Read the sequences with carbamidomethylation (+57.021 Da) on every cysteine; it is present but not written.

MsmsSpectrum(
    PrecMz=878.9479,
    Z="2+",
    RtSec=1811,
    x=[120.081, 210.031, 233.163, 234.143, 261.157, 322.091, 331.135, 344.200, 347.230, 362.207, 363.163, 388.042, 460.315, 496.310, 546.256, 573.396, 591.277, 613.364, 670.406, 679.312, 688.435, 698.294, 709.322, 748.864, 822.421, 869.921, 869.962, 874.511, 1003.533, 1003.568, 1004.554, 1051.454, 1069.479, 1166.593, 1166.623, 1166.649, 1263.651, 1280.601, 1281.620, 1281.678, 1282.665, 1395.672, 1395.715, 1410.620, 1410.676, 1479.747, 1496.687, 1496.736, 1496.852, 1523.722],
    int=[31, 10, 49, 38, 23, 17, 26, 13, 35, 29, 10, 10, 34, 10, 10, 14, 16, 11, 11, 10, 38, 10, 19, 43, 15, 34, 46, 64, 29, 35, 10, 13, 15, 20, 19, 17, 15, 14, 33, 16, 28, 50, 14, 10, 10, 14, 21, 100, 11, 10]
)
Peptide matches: {"LFTNDYEWDLLLSK": "high"}
PTMs: none | Elemental formula: C83H121N17O25 | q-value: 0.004 | Observed mass: 1755.881 Da | Termini: one end was not made by the enzyme
Identified fragments:
120.081,F immonium
233.163,a2
234.143,y2
261.157,b2
344.200,b3-H2O
347.230,y3
362.207,b3
363.163,internal FTN
460.315,y4
573.396,y5
591.277,b5
670.406,y6-H2O
688.435,y6
748.864,y12++
869.921,precursor-H2O++
874.511,y7
1003.533,y8
1051.454,b8-H2O
1069.479,b8
1166.623,y9
1263.651,y10-H2O
1281.620,y10
1395.672,y11
1410.676,b11
1496.736,y12
1523.722,b12

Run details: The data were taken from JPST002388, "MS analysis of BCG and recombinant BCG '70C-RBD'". The study checks expression of a recombinant fusion protein (MPB70 C-terminal region with the SARS-CoV-2 spike receptor-binding domain) in Mycobacterium bovis BCG. Culture filtrate and cell lysate of parental BCG and recombinant BCG 70C-RBD were separated by SDS-PAGE, and bands near 40 and 60 kDa were analysed by LC-MS/MS. Experimental condition: organism: Mycobacterium bovis BCG; medium: Sauton medium; extract: SDS-PAGE gel band, in-gel trypsin digest. The enzyme used for digestion was trypsin. Spectra were acquired on TripleTOF 5600.